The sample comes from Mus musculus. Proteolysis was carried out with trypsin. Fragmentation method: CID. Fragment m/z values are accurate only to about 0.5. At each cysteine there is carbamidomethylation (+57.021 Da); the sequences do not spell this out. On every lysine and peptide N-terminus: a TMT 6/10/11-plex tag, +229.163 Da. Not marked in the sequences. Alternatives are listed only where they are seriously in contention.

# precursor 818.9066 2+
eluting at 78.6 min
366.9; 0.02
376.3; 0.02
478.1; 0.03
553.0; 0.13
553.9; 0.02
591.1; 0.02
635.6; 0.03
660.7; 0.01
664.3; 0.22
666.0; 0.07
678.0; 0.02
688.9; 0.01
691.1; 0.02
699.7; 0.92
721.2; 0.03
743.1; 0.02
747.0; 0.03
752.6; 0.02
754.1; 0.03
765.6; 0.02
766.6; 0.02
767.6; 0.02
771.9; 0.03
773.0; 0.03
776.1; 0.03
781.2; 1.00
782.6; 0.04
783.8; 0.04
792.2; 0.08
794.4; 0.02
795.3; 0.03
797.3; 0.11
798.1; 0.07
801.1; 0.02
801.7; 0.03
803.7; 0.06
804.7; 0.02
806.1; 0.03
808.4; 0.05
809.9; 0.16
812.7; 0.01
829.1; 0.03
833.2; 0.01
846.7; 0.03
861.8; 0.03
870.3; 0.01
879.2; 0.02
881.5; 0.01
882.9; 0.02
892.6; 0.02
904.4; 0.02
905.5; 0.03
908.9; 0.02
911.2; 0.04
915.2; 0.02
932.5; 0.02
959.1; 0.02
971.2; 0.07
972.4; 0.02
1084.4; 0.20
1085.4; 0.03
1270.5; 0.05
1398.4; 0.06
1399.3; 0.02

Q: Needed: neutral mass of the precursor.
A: The value is 1635.799 Da, the product of (m/z − 1.00728) and 2.

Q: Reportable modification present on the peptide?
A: The answer is no.

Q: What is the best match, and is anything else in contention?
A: YTNLSYIGEGAYG
Est. probability: 99%
Also possible: n/a

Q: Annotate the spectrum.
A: 366.9 (y4) | 478.1 (y5-H2O) | 553.0 (y6) | 553.9 (y6 isotope) | 666.0 (y7) | 721.2 (b4) | 808.4 (b5) | 809.9 (prec-H2O++) | 829.1 (y8) | 971.2 (b6) | 972.4 (b6 isotope) | 1084.4 (b7) | 1085.4 (b7 isotope) | 1270.5 (b9) | 1398.4 (b11) | 1399.3 (b11 isotope)

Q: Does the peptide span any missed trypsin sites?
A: It has none.

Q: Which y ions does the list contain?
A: y4, y6, y7 and y8.

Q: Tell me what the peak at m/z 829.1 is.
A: m/z 829.1 = y8; the last 8 residues (YIGEGAYG), charge 1+.

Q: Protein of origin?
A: Mitogen-activated protein kinase 1 (Mapk1, P63085), residues 23 to 35; number of other genes with the same peptide: 1.